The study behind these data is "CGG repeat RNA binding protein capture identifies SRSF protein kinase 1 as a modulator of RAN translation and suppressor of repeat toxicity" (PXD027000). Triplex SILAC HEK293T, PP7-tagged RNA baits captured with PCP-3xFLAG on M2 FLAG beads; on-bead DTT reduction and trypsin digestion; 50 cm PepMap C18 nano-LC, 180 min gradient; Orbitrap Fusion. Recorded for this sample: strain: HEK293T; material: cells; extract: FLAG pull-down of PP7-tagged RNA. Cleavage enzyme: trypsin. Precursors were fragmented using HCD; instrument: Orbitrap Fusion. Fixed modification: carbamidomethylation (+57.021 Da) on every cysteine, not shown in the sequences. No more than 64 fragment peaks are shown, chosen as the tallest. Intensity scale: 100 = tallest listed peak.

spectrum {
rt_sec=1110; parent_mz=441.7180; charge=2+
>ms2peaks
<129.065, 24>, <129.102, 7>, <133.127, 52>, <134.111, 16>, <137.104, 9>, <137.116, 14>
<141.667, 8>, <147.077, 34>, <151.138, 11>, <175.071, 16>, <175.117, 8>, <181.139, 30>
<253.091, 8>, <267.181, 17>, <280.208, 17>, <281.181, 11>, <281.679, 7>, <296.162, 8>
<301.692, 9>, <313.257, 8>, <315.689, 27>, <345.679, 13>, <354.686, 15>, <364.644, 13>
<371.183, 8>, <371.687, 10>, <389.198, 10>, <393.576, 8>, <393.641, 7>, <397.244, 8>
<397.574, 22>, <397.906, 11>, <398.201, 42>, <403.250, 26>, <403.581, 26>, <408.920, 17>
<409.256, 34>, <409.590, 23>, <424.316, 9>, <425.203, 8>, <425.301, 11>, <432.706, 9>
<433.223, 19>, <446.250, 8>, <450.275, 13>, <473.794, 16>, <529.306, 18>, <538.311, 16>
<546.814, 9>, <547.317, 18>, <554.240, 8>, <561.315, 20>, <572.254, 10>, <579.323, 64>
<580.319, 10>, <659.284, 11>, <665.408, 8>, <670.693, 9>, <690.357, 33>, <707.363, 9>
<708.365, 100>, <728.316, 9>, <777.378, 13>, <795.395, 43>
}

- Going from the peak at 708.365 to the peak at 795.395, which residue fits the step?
  The spacing comes out at 87.030. That corresponds to serine (S), residue mass 87.032.

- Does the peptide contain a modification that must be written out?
  Yes. What should be reported: a heavy SILAC label on R5 and a heavy SILAC label on K7.

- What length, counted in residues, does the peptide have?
  7 residues in total.

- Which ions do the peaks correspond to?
  y1-H2O 137.12; a2 147.08; b2 175.07; y5-H2O²⁺ 345.68; y5²⁺ 354.69; y6-H2O²⁺ 389.20; y6²⁺ 398.20; EER[+10.0083] internal 425.20; y3 450.28; EER[+10.0083]E internal 554.24; y4-H2O 561.32; y4 579.32; y5-H2O 690.36; y5 708.37; b6 728.32; y6-H2O 777.38; y6 795.40

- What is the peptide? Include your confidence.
  1. SSEER[+10.0083]EK[+8.0142] | 0.99

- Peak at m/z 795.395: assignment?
  m/z 795.395, ion y6, the last 6 residues (SEEREK), charge 1+.

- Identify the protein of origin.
  Protein FAM133B (FAM133B, Q5BKY9), residues 211 to 217.